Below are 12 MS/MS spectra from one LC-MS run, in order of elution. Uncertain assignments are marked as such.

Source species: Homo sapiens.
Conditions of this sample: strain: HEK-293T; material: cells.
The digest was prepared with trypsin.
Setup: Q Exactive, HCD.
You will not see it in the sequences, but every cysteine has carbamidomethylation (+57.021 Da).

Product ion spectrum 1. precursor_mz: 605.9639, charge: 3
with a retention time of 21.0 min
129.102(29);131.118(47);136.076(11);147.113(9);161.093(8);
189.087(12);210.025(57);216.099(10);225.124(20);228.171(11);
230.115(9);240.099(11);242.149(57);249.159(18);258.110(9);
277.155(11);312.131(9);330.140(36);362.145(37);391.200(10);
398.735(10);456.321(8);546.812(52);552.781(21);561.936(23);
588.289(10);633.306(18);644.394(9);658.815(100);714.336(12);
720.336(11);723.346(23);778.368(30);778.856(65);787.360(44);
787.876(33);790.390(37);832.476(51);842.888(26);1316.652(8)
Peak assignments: 147.113 y1+ +K, 633.306 y5+, 720.336 y6+ +S, 552.781 y11++, 1316.652 y13+ +PD, 658.815 y13++, 723.346 y14++ +E, 787.360 y15++ +Q, 242.149 b2+ +LQ, 129.102 y1-H2O+, 714.336 y14-H2O++, 778.368 y15-H2O++, 778.856 y15-NH3++, 842.888 y16-NH3++, 225.124 b2-NH3+, 230.115 int(QE-CO), 240.099 int(QE-H2O), 258.110 int(QE)
Leading candidate: LQQEPDGAGAKSPTCQK with an M+1 precursor, fairly high, 90%

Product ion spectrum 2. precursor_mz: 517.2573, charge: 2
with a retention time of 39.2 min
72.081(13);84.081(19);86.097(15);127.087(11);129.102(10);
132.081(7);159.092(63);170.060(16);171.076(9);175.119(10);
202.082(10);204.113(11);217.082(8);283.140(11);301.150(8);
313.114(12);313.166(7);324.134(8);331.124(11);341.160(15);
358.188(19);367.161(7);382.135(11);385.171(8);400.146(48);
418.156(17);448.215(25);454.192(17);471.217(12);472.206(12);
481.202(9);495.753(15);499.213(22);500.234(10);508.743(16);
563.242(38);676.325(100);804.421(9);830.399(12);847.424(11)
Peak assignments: 175.119 y1+ +R, 448.215 y4+ +GSE, 563.242 y5+ +D, 676.325 y6+ +I, 847.424 y7+ +K(carb), 358.188 b2+ +WK(carb), 830.399 y7-NH3+, 341.160 b2-NH3+, 508.743 parent-NH3++, 217.082 int(SE), 86.097 imm(L/I), 159.092 imm(W)
Leading candidate: WK(carb)IDGSER, fairly high, 90%

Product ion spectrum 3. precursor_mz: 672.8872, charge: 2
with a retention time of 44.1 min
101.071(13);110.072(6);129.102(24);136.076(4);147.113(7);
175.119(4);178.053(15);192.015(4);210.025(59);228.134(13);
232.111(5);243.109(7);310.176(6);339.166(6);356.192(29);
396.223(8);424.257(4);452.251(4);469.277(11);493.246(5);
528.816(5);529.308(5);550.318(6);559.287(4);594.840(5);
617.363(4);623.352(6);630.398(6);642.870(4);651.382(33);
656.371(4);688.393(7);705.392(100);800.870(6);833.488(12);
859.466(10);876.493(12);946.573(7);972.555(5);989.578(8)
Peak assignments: 147.113 y1+ +K, 310.176 y2+ +Y, 705.392 y6+, 876.493 y7+ +K(carb), 989.578 y8+ +L, 228.134 b2+ +LN, 356.192 b3+ +Q, 469.277 b4+ +L, 129.102 y1-H2O+, 859.466 y7-NH3+, 972.555 y8-NH3+, 339.166 b3-NH3+, 452.251 b4-NH3+, 623.352 b5-NH3+, 243.109 int(NQ), 396.223 int(PGLQ), 559.287 int(PGLQY), 101.071 imm(Q), 136.076 imm(Y)
Leading candidate: LNQLK(carb)PGLQYK, fairly high, 90%

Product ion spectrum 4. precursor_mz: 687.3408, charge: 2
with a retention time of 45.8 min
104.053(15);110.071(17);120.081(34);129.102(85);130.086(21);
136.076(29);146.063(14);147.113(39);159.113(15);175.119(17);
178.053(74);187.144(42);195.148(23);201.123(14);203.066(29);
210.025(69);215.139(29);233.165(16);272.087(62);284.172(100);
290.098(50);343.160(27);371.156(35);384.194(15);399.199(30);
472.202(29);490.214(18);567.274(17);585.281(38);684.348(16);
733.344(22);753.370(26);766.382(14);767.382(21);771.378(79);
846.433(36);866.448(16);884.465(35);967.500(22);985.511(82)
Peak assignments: 147.113 y1+ +K, 284.172 y2+ +H, 399.199 y3+ +N(deam), 585.281 y4+ +W, 684.348 y5+ +V, 771.378 y6+ +S, 884.465 y7+ +I, 985.511 y8+ +T, 203.066 b2+ +SD, 290.098 b3+ +S, 490.214 b5+ +VT, 129.102 y1-H2O+, 130.086 y1-NH3+, 753.370 y6-H2O+, 866.448 y7-H2O+, 967.500 y8-H2O+, 272.087 b3-H2O+, 371.156 b4-H2O+, 472.202 b5-H2O+, 187.144 int(TI-CO), 201.123 int(VT), 215.139 int(TI), 110.071 imm(H)
Leading candidate: SDSVTISVWN(deam)HK, high, 99%

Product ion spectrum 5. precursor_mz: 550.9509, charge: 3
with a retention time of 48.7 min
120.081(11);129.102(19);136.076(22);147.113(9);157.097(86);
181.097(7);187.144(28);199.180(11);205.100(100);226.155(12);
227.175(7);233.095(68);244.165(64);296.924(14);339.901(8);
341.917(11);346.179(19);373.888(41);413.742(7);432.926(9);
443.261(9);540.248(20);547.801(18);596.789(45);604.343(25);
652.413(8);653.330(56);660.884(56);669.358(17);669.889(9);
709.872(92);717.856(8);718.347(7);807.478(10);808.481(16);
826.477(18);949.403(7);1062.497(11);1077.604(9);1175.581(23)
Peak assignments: 147.113 y1+ +K, 244.165 y2+ +P, 443.261 y4+ +AQ, 669.358 y6+ +PE, 540.248 y9++ +SRS(ph), 596.789 y10++ +L, 653.330 y11++ +L, 709.872 y12++ +L, 233.095 b2+ +TM, 346.179 b3+ +L, 129.102 y1-H2O+, 226.155 y2-H2O+, 547.801 y10-H3PO4++, 604.343 y11-H3PO4++, 660.884 y12-H3PO4++, 1062.497 b9-NH3+, 205.100 a2+, 199.180 int(LL-CO), 227.175 int(LL)
Leading candidate: TMLLLSRS(ph)PEAQPK, medium, 75% / TMLLLS(ph)RSPEAQPK, very low, 25%
The fragments leave the site open.

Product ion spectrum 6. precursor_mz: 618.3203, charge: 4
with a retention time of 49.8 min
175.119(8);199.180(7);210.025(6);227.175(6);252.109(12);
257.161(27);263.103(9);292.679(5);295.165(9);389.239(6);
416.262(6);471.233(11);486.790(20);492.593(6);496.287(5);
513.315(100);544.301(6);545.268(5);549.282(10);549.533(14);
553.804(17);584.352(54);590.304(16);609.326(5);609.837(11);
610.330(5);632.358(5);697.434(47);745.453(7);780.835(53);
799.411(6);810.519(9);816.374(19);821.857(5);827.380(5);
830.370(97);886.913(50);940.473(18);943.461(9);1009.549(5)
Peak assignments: 175.119 y1+ +R, 416.262 y3+ +LQ, 513.315 y4+ +P, 257.161 y4++, 584.352 y5+ +A, 292.679 y5++, 697.434 y6+ +L, 810.519 y7+ +I, 252.109 b2+ +HN, 780.835 b14++, 830.370 b15++ +V, 886.913 b16++ +I, 943.461 b17++ +L, 496.287 y4-NH3+, 821.857 b15-NH3++, 199.180 int(IL-CO), 227.175 int(IL)
Leading candidate: HNLYSSESEDRNAGVILAPLQR with an M+1 precursor, fairly high, 90%

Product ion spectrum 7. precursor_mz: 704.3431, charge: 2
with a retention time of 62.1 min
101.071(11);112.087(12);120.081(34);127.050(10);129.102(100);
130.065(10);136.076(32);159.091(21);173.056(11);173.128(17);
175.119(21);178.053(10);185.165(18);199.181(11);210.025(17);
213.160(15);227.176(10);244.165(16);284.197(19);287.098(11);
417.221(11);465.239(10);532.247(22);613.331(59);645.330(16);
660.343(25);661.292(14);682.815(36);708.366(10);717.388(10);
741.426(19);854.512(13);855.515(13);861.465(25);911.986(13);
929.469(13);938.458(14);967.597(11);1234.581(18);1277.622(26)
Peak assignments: 175.119 y1+ +R, 417.221 y3+ +QN, 532.247 y4+ +D, 645.330 y5+ +I, 213.160 b2+ +LV, 284.197 b3+ +A, 185.165 a2+, 101.071 imm(Q), 112.087 imm(R-NH3)
Leading candidate: LVAIVDVIDQNR + an iron(III) ion in place of three protons (+52.911 Da) (site open), fairly high, 90%

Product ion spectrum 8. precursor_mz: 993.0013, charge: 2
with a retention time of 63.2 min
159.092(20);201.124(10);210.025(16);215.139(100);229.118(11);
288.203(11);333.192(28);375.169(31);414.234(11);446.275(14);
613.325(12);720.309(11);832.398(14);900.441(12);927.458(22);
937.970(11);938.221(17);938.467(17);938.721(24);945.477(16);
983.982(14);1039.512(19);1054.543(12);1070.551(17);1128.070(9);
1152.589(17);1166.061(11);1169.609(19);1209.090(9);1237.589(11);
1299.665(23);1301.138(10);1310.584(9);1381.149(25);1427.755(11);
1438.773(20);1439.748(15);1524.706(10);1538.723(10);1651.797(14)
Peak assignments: 333.192 y2+ +WK, 446.275 y3+ +L, 1039.512 y8+, 1152.589 y9+ +I, 1299.665 y10+ +F, 1427.755 y11+ +K, 832.398 b8+, 945.477 b9+ +I, 1237.589 b11+ +YE, 1538.723 b14+ +SDV, 1651.797 b15+ +L, 927.458 b9-H2O+, 983.982 parent-NH3++, 159.092 imm(W)
Leading candidate: AGNDAQKFIYESDVLWK with an M+1 precursor, fairly high, 90%

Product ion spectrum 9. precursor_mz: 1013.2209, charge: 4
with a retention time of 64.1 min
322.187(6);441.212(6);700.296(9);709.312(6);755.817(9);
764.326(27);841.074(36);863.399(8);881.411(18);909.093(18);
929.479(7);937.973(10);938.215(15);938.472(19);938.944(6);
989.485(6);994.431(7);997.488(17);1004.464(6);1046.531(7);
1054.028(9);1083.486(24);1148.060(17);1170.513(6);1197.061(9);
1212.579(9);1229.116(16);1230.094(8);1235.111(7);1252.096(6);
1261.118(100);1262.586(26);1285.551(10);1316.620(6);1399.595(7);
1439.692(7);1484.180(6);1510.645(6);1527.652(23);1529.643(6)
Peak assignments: 997.488 y17++, 1054.028 y18++ +I, 1148.060 y20++ +GM, 1212.579 y21++ +E, 1261.118 y22++ +P, 841.074 y22+++, 1439.692 y25++ +DNQ, 322.187 b3+ +ALH, 881.411 b9+, 441.212 b9++, 1083.486 b11+ +MA, 1170.513 b12+ +S, 1285.551 b13+ +D, 1399.595 b14+ +N, 700.296 b14++, 1527.652 b15+ +Q, 764.326 b15++, 1229.116 y22-CH4SO++, 1252.096 y22-H2O++, 1316.620 y23-NH3++, 863.399 b9-H2O+, 994.431 b10-H2O+, 1510.645 b15-NH3+, 755.817 b15-NH3++
Leading candidate: ALHGEATNSMASDNQPEGMISESLDNLESM(ox)MPNKVRK with an M+2 precursor, low, 45% / ALHGEATNSMASDNQPEGMISESLDNLESMM(ox)PNKVRK with an M+2 precursor, low, 40%
The fragments leave the site open.

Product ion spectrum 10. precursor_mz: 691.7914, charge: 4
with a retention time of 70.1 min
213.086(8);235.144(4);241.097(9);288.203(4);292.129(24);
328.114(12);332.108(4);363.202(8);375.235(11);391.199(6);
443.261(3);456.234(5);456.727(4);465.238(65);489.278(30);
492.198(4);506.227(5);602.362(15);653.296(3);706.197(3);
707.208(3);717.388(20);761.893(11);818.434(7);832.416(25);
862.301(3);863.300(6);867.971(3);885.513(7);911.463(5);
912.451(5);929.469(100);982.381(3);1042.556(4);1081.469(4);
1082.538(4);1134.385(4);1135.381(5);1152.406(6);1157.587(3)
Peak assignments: 288.203 y2+ +IR, 375.235 y3+ +S, 489.278 y4+ +N, 602.362 y5+ +L, 717.388 y6+ +D, 832.416 y7+ +D, 929.469 y8+ +P, 465.238 y8++, 1042.556 y9+ +I, 1157.587 y10+ +D, 292.129 b3+ +AGY, 391.199 b4+ +V, 506.227 b5+ +D, 653.296 b6+ +F, 911.463 y8-H2O+, 912.451 y8-NH3+, 456.234 y8-H2O++, 456.727 y8-NH3++, 363.202 a4+, 213.086 int(PD), 328.114 int(PDD), 332.108 int(TDD)
Leading candidate: AGYVDFENGQWATDDIPDDLNSIR with an iron(III) ion in place of three protons (+52.911 Da) (unlocalised), fairly high, 90%

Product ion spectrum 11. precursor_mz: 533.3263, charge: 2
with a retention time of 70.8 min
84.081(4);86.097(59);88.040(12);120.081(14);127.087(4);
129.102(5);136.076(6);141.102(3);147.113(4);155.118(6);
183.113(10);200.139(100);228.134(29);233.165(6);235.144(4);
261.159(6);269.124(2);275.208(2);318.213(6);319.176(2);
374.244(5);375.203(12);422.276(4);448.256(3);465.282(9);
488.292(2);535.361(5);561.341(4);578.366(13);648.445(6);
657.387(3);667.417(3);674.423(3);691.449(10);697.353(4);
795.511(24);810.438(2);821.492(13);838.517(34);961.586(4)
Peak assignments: 147.113 y1+ +K, 318.213 y2+ +K(carb), 465.282 y3+ +F, 578.366 y4+ +L, 691.449 y5+ +L, 838.517 y6+ +F, 228.134 b2+ +NI, 375.203 b3+ +F, 129.102 y1-H2O+, 448.256 y3-NH3+, 561.341 y4-NH3+, 674.423 y5-NH3+, 821.492 y6-NH3+, 200.139 a2+, 233.165 int(IF-CO), 261.159 int(IF), 319.176 int(FK(carb)), 374.244 int(IFL), 84.081 imm(K-NH3), 86.097 imm(L/I), 120.081 imm(F)
Leading candidate: NIFLLFK(carb)K, fairly high, 90%

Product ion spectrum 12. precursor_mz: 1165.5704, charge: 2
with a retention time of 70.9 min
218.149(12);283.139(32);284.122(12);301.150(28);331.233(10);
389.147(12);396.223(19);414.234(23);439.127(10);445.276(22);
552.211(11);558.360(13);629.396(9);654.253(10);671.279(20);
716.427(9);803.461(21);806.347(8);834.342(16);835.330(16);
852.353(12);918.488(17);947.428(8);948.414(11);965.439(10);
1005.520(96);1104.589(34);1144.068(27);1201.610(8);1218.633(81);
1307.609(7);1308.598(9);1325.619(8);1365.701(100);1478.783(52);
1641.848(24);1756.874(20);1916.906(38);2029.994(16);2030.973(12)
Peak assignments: 218.149 y2+ +AK, 331.233 y3+ +L, 445.276 y4+ +N, 558.360 y5+ +L, 629.396 y6+ +A, 716.427 y7+ +S, 803.461 y8+ +S, 918.488 y9+ +D, 1005.520 y10+ +S, 1104.589 y11+ +V, 1218.633 y12+ +N, 1365.701 y13+ +F, 1478.783 y14+ +L, 1641.848 y15+ +Y, 1756.874 y16+ +D, 1916.906 y17+ +C, 2029.994 y18+ +I, 301.150 b2+ +EK(carb), 414.234 b3+ +I, 852.353 b6+ +CDY, 965.439 b7+ +L, 1325.619 b10+ +FNV, 1201.610 y12-NH3+, 283.139 b2-H2O+, 284.122 b2-NH3+, 396.223 b3-H2O+, 671.279 b5-H2O+, 834.342 b6-H2O+, 835.330 b6-NH3+, 947.428 b7-H2O+, 948.414 b7-NH3+, 1307.609 b10-H2O+, 1308.598 b10-NH3+, 389.147 int(ICD), 439.127 int(CDY), 552.211 int(ICDY)
Leading candidate: EK(carb)ICDYLFNVSDSSALNLAK, fairly high, 90%